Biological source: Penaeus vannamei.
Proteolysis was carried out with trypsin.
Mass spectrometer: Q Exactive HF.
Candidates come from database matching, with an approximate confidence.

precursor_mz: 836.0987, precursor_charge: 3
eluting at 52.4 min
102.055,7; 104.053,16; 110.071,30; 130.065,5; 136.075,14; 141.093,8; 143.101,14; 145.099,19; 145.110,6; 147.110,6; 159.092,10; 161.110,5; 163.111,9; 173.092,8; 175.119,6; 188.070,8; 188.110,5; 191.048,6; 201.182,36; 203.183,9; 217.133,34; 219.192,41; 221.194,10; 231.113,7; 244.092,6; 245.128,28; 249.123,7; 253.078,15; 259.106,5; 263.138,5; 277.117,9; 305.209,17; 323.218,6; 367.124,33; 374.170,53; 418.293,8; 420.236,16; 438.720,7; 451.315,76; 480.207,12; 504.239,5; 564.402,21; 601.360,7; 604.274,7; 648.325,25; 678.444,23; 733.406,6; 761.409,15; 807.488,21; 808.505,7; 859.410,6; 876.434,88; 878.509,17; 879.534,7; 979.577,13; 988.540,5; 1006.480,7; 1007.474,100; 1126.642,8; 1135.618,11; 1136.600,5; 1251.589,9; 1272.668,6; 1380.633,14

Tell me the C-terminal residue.
Lysine, written K.

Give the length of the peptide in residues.
Number of residues: 16.

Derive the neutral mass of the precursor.
Using (m/z − 1.00728) × 3, the mass is 2505.274 Da.

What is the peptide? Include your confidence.
[iTRAQ8plex]-DNNIDMPFEFTAENLK[iTRAQ8plex] (very high)

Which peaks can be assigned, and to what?
451.315 [y1], 564.402 [y2], 678.444 [y3], 807.488 [y4], 878.509 [y5], 979.577 [y6], 1126.642 [y7], 420.236 [b1], 648.325 [b3], 761.409 [b4], 876.434 [b5], 1007.474 [b6], 1251.589 [b8], 1380.633 [b9], 859.410 [b5-NH3], 173.092 [internal-TA], 217.133 [internal-PF-CO], 231.113 [internal-FT-H2O], 244.092 [internal-EN], 245.128 [internal-PF], 249.123 [internal-FT], 259.106 [internal-FE-H2O], 277.117 [internal-FE], 374.170 [internal-PFE], 102.055 [Imm-E], 104.053 [Imm-M]

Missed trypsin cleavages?
No site was missed.